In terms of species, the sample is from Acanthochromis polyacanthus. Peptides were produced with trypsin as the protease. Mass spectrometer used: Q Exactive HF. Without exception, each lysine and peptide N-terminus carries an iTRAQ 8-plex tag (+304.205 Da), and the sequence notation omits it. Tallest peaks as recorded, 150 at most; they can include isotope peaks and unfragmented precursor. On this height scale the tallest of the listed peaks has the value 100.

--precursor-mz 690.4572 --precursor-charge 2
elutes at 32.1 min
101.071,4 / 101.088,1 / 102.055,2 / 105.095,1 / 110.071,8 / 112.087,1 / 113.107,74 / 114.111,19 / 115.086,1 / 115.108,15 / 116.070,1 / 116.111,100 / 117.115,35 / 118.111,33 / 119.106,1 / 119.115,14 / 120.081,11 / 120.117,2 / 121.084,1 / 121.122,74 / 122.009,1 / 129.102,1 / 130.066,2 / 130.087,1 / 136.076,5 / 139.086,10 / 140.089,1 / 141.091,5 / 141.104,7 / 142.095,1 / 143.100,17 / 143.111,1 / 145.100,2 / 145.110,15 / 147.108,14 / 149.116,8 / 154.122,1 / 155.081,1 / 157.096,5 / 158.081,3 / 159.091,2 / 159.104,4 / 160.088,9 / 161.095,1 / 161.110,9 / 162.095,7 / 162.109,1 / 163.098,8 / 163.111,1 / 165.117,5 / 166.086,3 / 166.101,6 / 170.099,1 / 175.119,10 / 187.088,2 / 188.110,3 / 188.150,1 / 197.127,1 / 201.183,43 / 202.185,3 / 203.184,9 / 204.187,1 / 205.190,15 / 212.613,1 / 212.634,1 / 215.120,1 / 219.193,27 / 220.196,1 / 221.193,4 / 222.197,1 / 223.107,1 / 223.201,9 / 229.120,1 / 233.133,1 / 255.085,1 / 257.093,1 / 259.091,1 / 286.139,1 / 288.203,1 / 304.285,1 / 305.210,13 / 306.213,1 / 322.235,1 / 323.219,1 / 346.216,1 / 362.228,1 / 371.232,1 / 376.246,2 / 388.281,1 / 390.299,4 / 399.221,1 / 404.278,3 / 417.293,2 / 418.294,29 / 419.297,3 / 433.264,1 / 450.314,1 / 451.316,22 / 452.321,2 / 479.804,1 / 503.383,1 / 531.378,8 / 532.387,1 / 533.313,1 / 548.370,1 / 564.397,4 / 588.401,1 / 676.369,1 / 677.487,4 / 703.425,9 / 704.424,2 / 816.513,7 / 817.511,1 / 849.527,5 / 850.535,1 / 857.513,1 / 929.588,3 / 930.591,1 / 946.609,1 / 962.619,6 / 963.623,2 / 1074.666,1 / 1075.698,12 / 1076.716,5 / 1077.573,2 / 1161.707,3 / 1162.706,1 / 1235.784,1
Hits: {"LLGDLIK": "fairly confident, 95%"}
Chemical formula: C50[13C]14H114N14[15N]2O16; Mass error: -0.8 ppm; Cleavages seen: 6 of 6; Precursor neutral mass: 1378.900 Da; Stretches of unproven order: none
Fragment matches: 116.111 tag reporter | 113.107 tag reporter | 121.122 tag reporter | 117.115 tag reporter | 118.111 tag reporter | 418.294 b1 | 451.316 y1 | 114.111 tag reporter | 115.108 tag reporter | 119.115 tag reporter | 305.210 tag ion | 703.425 b4 | 531.378 b2 | 816.513 b5 | 962.619 y6 | 849.527 y5 | 564.397 y2 | 677.487 y3 | 390.299 a1 | 929.588 b6 | 419.297 b1+i | 452.321 y1+i | 963.623 y6+i | 704.424 b4+i | 120.117 tag reporter | 503.383 a2 | 850.535 y5+i | 306.213 tag ion+i | 930.591 b6+i | 817.511 b5+i | 286.139 LGD internal | 588.401 b3 | 119.106 tag reporter | 399.221 LGDL internal